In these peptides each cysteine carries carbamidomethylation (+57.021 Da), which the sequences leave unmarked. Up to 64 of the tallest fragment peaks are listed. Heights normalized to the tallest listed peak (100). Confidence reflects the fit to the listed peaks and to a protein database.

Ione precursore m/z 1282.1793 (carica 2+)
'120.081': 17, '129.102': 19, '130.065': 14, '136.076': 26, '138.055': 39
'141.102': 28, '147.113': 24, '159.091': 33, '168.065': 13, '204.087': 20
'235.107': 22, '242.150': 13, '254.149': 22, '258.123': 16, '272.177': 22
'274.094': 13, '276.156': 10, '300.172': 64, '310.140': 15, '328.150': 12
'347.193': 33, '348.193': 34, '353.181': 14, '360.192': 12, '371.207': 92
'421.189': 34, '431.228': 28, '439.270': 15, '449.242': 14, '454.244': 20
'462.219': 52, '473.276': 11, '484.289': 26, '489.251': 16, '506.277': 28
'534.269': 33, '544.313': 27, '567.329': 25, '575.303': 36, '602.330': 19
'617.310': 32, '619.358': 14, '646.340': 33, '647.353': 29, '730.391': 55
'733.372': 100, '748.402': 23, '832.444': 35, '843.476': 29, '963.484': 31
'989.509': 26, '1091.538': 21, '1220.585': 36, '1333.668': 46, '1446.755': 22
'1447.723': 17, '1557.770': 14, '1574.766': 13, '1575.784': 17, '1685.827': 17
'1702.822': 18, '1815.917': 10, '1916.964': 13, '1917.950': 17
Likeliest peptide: LWAYLTIQQLLEQMVSALDAEK
Chance of being right: 99%
Close rivals: n/a
Modifications: none
Formula: C117H187N27O35S
Precursor mass error: +1.4 ppm
Intensity explained: 66%
Bond coverage: 18 of 21
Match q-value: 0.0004
From protein: Inter-alpha-trypsin inhibitor heavy chain H4 (ITIH4, Q3T052)
Residues: 548-569
Measured neutral mass: 2562.344 Da
Ion assignments: 129.102 is y1-H2O+ | 136.076 is Imm-Y | 147.113 is y1+ | 159.091 is Imm-W | 235.107 is int AY | 242.150 is int IQ | 258.123 is int WA | 272.177 is a2+ | 276.156 is y2+ | 300.172 is b2+ | 347.193 is y3+ | 348.193 is int AYL | 371.207 is b3+ | 421.189 is int WAY | 449.242 is int AYLT | 462.219 is y4+ | 506.277 is a4+ | 534.269 is b4+ | 575.303 is y5+ | 619.358 is a5+ | 646.340 is y6+ | 647.353 is b5+ | 730.391 is b6-H2O+ | 733.372 is y7+ | 748.402 is b6+ | 832.444 is y8+ | 843.476 is b7-H2O+ | 963.484 is y9+ | 1091.538 is y10+ | 1220.585 is y11+ | 1333.668 is y12+ | 1446.755 is y13+ | 1557.770 is y14-NH3+ | 1685.827 is y15-NH3+

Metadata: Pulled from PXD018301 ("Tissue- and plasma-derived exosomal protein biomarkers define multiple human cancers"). The study's record names Homo sapiens and Mus musculus. Digested with trypsin. Frag. method: HCD.